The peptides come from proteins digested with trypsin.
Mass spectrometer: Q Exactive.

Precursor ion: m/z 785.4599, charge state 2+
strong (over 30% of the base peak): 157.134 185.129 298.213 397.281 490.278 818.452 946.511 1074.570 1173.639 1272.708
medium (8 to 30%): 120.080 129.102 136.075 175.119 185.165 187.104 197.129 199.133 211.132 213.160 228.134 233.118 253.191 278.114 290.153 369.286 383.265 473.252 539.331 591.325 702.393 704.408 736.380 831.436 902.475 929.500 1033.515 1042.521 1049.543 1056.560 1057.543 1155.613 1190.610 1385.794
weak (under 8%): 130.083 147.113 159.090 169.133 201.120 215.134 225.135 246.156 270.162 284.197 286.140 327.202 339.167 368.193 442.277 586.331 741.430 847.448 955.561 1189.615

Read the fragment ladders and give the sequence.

For precursor m/z 785.4599 and charge 2+: neutral mass 1568.905 Da.

y ladder from the C-terminus, baseline water + proton = 19.018:
y1 175.119: +156.101 = R
y2 246.156: +71.037 = A
y4 490.278: +244.122 = a gap, perhaps F + P, or L/I + M
y5 591.325: +101.047 = T
y6 704.408: +113.083 = L/I
y7 818.452: +114.044 = N
y8 946.511: +128.059 = Q
y9 1074.570: +128.059 = Q
y10 1173.639: +99.069 = V
y11 1272.708: +99.069 = V
y12 1385.794: +113.086 = L/I
Gap from the last y ion to MH+: 184.12 = a gap, perhaps A + L/I

We read the b series from the N-terminus, starting from a proton (1.007):
b2 185.129: +184.122 = a gap, perhaps A + L/I
b3 298.213: +113.084 = L/I
b4 397.281: +99.068 = V

These singly charged ions give only part of the sequence: <gap 184.122>LVVQQNLT<gap 244.122>AR. Mass does not tell L from I, so L stands for either.

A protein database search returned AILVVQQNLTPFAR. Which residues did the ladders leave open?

184.122 = AI (calculated 184.121)
244.122 = PF (calculated 244.121)
Calculated mass 1568.904 Da; observed 1568.905 Da.

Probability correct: 99%
Fragment assignments: {"F immonium": 120.080, "a2": 157.134, "y1": 175.119, "b2": 185.129, "internal LV-CO": 185.165, "internal LV": 213.160, "internal VQ": 228.134, "y2": 246.156, "b3": 298.213, "internal VVQ": 327.202, "a4": 369.286, "b4": 397.281, "y4-NH3": 473.252, "y4": 490.278, "y5": 591.325, "y6": 704.408, "y13-NH3++": 741.430, "y7": 818.452, "y8": 946.511, "y9-H2O": 1056.560, "y9-NH3": 1057.543, "y9": 1074.570, "y10": 1173.639, "y11": 1272.708, "y12": 1385.794}